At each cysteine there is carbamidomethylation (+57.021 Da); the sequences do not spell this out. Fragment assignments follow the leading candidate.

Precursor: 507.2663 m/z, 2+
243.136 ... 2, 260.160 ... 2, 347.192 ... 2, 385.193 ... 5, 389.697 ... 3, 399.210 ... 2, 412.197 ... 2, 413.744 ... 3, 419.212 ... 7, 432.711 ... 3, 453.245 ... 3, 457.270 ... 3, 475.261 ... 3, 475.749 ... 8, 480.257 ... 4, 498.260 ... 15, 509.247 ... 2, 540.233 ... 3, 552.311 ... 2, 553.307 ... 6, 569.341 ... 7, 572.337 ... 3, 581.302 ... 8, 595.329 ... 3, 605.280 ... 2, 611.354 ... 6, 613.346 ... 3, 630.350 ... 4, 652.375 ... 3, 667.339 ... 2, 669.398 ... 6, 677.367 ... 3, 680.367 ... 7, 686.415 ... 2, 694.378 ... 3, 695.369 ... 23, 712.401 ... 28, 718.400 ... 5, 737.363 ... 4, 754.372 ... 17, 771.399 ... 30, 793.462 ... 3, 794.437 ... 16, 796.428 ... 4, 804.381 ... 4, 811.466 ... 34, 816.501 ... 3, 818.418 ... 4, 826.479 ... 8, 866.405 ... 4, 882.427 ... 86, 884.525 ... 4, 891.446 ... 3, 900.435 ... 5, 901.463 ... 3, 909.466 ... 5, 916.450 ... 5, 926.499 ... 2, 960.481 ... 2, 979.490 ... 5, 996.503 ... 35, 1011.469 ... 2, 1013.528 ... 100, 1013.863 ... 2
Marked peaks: y2-NH3 (243.136); y2 (260.160); b7-H2O^2 (432.711); internal THK[hydroxyisobutyryl] (453.245); y3-NH3 (457.270); internal HK[hydroxyisobutyryl]Q (480.257); precursor-H2O^2 (498.260); b5 (540.233); internal VTHK[hydroxyisobutyryl] (552.311); internal THK[hydroxyisobutyryl]Q (581.302); y4 (611.354); y5-H2O (694.378); y5-NH3 (695.369); y5 (712.401); b6 (754.372); y6-H2O (793.462); y6-NH3 (794.437); y6 (811.466); b7 (882.427); y7-NH3 (909.466); y7 (926.499); precursor (1013.528)
Rank 1: SDVTHK[hydroxyisobutyryl]QL (prob. 0.90)
Modifications: hydroxyisobutyrylation on K6 | Formula: C43H72N12O16 | Share of listed intensity explained: 63% | Bond coverage: 7 of 7 | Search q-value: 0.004 | Precursor neutral mass: 1012.518 Da | Termini: one end was not made by the enzyme | Order not fixed by the main ion series: none

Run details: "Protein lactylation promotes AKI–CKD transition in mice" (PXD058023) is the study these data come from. The sample material stems from Mus musculus. Recorded for this sample: material: kidney. Protease used: trypsin. The experiment used timsTOF Pro as its mass spectrometer. Processing: isotope clusters collapsed and converted to charge 1; other peaks left as measured.